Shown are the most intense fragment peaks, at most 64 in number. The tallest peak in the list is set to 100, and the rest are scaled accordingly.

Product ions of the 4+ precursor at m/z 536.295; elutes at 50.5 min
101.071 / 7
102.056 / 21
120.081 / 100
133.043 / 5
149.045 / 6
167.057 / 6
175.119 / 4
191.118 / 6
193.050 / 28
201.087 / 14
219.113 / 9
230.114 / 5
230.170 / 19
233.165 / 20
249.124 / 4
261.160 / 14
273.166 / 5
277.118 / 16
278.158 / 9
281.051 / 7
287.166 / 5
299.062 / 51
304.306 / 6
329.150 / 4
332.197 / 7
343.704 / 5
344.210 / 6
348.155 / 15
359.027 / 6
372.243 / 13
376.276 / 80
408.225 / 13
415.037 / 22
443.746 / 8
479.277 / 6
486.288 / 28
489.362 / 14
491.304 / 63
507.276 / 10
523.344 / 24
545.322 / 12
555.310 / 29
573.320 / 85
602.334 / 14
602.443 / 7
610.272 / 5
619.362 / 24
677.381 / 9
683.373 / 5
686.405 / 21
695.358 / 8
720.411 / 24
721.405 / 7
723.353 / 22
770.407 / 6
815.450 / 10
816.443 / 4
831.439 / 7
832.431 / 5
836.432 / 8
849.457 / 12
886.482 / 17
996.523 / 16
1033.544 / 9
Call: [+229.1629]-AANSLEAFIFETQDK[+229.1629] - firm, 99%
Mods: a TMT 6/10/11-plex tag on the N-terminus and a TMT 6/10/11-plex tag on K15; Molecular formula: C91[13C]8H154N20[15N]2O30; Calculated mass: 2141.1410 Da; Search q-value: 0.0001; From protein: Hypoxia up-regulated protein 1 (Hyou1, Q63617); Residues: 739-753; Organism: Rattus norvegicus; Precursor neutral mass: 2141.151 Da
Peak identities:
mz,ion
101.071,immonium Q
102.056,immonium E
120.081,immonium F
191.118,int AF-CO
201.087,int EA
219.113,int AF
230.114,int TQ
230.170,cleaved tag
233.165,int FI-CO
249.124,int FE-CO
261.160,int FI
277.118,int FE
332.197,int AFI
348.155,int EAF
372.243,b2
376.276,y1
486.288,b3
491.304,y2
545.322,a4
555.310,y7++
573.320,b4
602.334,y3-NH3
619.362,y3
686.405,b5
720.411,y4
815.450,b6
831.439,y5-H2O
832.431,y5-NH3
849.457,y5
886.482,b7
996.523,y6
1033.544,b8

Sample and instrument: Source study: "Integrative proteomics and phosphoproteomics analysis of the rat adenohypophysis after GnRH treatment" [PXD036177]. Organism: Rattus norvegicus. The sample: material: adenohypophysis; multiplexed conditions: negative control and GnRH (gonadorelin) treated. Proteolytic enzyme: trypsin. Spectra were acquired by HCD fragmentation; the instrument was Q Exactive HF.